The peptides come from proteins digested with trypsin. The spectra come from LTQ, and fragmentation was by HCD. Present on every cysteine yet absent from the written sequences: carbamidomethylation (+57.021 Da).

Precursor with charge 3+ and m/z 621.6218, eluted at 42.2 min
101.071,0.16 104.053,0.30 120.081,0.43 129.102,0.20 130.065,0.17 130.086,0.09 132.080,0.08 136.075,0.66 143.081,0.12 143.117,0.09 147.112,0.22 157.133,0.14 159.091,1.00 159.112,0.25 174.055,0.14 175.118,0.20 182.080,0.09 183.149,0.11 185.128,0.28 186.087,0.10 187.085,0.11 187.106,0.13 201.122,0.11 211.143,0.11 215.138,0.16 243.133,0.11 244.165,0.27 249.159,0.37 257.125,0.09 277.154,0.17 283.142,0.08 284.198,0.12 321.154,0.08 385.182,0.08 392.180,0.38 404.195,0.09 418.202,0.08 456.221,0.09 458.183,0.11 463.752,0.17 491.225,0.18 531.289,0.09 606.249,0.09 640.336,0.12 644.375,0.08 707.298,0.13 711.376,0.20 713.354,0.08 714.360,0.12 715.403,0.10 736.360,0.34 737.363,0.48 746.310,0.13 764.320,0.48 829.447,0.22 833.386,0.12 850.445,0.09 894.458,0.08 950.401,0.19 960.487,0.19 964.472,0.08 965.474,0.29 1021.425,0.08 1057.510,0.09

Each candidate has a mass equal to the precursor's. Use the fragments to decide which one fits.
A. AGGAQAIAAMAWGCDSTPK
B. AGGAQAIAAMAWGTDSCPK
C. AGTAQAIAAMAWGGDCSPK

Candidate B, AGGAQAIAAMAWGTDSCPK. Matched b and y ion counts: 12 for A, 15 for B and 4 for C.

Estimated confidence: 99%
Assignments: {"101.071": "a2+", "104.053": "Imm-M", "129.102": "y1-H2O+", "130.086": "y1-NH3+", "147.112": "y1+", "159.091": "Imm-W", "186.087": "b3+", "244.165": "y2+", "257.125": "b4+", "385.182": "b5+", "404.195": "y3+", "456.221": "b6+", "491.225": "y4+", "606.249": "y5+", "640.336": "b8+", "707.298": "y6+", "711.376": "b9+", "746.310": "y7-H2O+", "764.320": "y7+", "950.401": "y8+", "1021.425": "y9+"}